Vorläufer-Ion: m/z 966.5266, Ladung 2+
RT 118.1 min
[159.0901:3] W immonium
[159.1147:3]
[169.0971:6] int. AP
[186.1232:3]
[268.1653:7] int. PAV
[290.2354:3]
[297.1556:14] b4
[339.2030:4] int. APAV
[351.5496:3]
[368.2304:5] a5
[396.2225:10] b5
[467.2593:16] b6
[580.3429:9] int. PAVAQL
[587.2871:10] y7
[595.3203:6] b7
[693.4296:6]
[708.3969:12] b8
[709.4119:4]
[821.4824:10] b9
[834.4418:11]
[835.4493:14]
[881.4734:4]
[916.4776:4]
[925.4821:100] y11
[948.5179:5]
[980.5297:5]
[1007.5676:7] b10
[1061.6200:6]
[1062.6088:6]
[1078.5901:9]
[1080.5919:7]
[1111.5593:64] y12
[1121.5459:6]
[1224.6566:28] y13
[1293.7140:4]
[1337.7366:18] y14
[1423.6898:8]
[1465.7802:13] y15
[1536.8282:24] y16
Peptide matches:
1) GAPAVAQLLWPAGLGGPGGSR (confidence 90%)
Elemental formula: C87H138N26O24 | Calculated monoisotopic mass: 1931.0377 Da | Mass error: +0.5 ppm | Matched intensity: 77% | From protein: Valine--tRNA ligase (Vars1, A0A8C2LJF8) | Species: Cricetulus griseus | Neutral mass: 1931.039 Da | Residues the ladder does not order: G1-A4, P11-L14, G15-R21

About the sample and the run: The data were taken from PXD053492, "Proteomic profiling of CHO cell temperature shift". Species of origin: Cricetulus griseus. Sample conditions: strain: CHO-K1 (monoclonal antibody producing); material: cells; medium: SFM-II; treatment: 37 °C (no shift). The proteins were cleaved with trypsin. How were the spectra acquired? On Orbitrap Eclipse, using HCD.